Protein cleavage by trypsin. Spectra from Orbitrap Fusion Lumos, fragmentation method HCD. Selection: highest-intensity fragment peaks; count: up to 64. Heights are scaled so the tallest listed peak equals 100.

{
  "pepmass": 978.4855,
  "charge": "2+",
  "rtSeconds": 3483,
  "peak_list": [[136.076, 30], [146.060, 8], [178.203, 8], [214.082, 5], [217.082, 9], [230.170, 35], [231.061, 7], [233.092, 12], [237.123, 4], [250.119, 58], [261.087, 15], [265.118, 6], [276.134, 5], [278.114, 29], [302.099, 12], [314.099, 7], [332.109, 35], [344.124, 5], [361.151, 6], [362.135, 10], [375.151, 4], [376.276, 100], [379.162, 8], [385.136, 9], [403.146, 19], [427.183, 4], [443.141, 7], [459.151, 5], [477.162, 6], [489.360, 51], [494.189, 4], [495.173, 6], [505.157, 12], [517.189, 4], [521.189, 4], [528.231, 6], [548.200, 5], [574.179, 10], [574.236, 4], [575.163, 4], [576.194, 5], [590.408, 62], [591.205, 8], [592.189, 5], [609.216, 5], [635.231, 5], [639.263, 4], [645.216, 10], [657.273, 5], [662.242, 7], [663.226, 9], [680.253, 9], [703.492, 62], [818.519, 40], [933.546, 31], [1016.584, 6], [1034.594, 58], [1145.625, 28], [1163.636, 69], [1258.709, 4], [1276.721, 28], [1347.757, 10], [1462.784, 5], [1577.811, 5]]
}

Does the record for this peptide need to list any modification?
Yes - a TMT 6/10/11-plex tag on K15.

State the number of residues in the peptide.
The peptide is 15 residues long.

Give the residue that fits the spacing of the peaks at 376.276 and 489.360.
Difference 113.084, in line with leucine or isoleucine (L/I) (residue mass 113.084).

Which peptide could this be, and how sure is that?
1) NYTDDAIETDDLTIK[TMT6plex] | high

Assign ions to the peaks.
136.08,immonium Y
217.08,int TD
230.17,intact tag
231.06,int DD
237.12,int YT-CO
250.12,a2
261.09,b2-NH3
265.12,int YT
278.11,b2
302.10,int DDA
314.10,int TDD-H2O
332.11,int TDD
361.15,b3-H2O
362.14,b3-NH3
376.28,y1
379.16,b3
403.15,int TDDA
477.16,b4-NH3
489.36,y2
494.19,b4
495.17,int YTDD
590.41,y3
591.21,b5-H2O
592.19,b5-NH3
609.22,b5
662.24,b6-H2O
663.23,b6-NH3
680.25,b6
703.49,y4
818.52,y5
933.55,y6
1016.58,y7-H2O
1034.59,y7
1145.63,y8-H2O
1163.64,y8
1258.71,y9-H2O
1276.72,y9
1347.76,y10
1462.78,y11
1577.81,y12

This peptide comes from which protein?
Proteasome subunit alpha type-7 (Psma7, Q9Z2U0), residues 175 to 189.

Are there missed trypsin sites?
No missed cleavages.

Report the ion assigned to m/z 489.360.
m/z 489.360 is y2: the last 2 residues (IK), charge 1+.

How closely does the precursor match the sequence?
Theoretical m/z = 978.4860, thus error = -0.5 ppm.